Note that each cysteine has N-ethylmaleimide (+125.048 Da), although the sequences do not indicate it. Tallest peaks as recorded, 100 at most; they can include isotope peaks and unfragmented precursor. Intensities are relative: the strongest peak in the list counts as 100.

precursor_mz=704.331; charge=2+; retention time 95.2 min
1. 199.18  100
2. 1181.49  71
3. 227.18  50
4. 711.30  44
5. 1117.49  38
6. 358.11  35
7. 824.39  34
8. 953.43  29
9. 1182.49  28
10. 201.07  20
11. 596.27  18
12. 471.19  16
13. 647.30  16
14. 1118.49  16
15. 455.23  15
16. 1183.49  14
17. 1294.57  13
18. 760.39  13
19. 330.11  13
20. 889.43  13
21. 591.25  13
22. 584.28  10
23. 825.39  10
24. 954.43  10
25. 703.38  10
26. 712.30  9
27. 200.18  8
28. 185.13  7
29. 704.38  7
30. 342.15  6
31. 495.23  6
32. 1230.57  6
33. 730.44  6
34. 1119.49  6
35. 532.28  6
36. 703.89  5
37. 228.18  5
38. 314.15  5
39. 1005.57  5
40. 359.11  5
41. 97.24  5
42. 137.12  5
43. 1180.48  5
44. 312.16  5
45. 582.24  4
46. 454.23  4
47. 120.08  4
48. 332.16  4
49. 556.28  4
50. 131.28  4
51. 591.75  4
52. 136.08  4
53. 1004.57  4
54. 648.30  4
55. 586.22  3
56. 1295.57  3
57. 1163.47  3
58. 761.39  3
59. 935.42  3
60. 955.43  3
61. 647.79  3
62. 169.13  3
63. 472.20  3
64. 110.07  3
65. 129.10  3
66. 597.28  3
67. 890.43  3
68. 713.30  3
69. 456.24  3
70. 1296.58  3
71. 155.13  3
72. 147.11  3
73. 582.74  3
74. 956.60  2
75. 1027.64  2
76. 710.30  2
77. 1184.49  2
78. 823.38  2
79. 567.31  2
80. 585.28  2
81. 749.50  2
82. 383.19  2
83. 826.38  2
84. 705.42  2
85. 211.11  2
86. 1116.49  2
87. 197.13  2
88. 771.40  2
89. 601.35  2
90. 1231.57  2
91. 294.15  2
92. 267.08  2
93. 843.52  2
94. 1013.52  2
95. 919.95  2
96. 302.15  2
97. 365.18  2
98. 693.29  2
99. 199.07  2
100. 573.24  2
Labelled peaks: 185.13 y1 | 332.16 y2 | 495.23 y3 | 596.27 y4 | 711.30 y5 | 824.39 y6 | 953.43 y7 | 1181.49 y8 | 591.25 y8 2+ | 1294.57 y9 | 647.79 y9 2+ | 227.18 b2 | 455.23 b3 | 584.28 b4 | 314.15 y2-H2O | 532.28 y4-CH4SO | 647.30 y5-CH4SO | 693.29 y5-H2O | 760.39 y6-CH4SO | 889.43 y7-CH4SO | 935.42 y7-H2O | 1117.49 y8-CH4SO | 1163.47 y8-H2O | 582.24 y8-H2O 2+ | 1230.57 y9-CH4SO | 199.18 a2 | 556.28 a4 | 330.11 int. CE-CO | 342.15 int. LC | 358.11 int. CE | 471.19 int. LCE | 586.22 int. CEID | 136.08 Y immonium | 200.18 a2 13C | 228.18 b2 13C | 359.11 int. CE 13C | 456.24 b3 13C | 472.20 int. LCE 13C | 582.74 y8-H2O 2+ 13C | 585.28 b4 13C | 591.75 y8 2+ 13C | 597.28 y4 13C | 648.30 y5-CH4SO 13C | 712.30 y5 13C | 713.30 y5 13C2 | 761.39 y6-CH4SO 13C | 825.39 y6 13C | 890.43 y7-CH4SO 13C | 954.43 y7 13C | 955.43 y7 13C2 | 1118.49 y8-CH4SO 13C | 1119.49 y8-CH4SO 13C2 | 1182.49 y8 13C | 1183.49 y8 13C2 | 1184.49 y8 13C3 | 1231.57 y9-CH4SO 13C | 1295.57 y9 13C | 1296.58 y9 13C2
Ranking:
1. ILCEIDTYM(+15.99)R(+10.01) (0.99)
PTMs: oxidation on M9 and a heavy SILAC label on R10; Bond coverage: 9 of 9; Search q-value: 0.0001; Organism: Drosophila melanogaster; Residues whose order the peaks leave open: none

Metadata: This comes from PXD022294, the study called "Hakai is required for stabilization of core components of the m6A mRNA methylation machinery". This one is from Drosophila melanogaster. Sample details: strain: S2R+; material: cells; silac mix: Hakai knockdown (heavy) vs lacZ control knockdown (light), forward. The sample was digested using trypsin. The mass spectrometer used was Q Exactive Plus, with HCD as the fragmentation method.